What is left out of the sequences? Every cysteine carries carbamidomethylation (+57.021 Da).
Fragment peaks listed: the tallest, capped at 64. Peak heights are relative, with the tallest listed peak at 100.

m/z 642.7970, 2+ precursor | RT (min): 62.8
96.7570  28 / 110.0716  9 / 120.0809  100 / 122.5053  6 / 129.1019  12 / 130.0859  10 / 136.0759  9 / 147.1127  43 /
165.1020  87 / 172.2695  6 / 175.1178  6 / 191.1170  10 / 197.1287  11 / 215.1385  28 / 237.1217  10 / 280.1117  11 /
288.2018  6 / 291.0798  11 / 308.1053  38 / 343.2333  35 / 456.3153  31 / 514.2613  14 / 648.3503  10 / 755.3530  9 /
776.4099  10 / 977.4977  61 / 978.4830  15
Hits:
  FCSNQSTALEK	90%
Modifications: only the fixed ones
Molecular formula: C53H85N15O20S
Theoretical neutral mass: 1283.5816 Da
Mass error: -1.7 ppm
Explained intensity: 47%
Backbone bonds with an ion: 4 of 10
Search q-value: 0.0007
Ion assignments:
* 120.0809 = Imm-F
* 129.1019 = y1-H2O
* 130.0859 = y1-NH3
* 147.1127 = y1
* 280.1117 = a2
* 308.1053 = b2
* 648.3503 = y6
* 776.4099 = y7
* 977.4977 = y9

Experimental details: Sample origin: Trichoplax sp. H2. The sample: material: whole animals. The proteins had been digested by trypsin. The mass spectrometer used was Q Exactive, with HCD as the fragmentation method.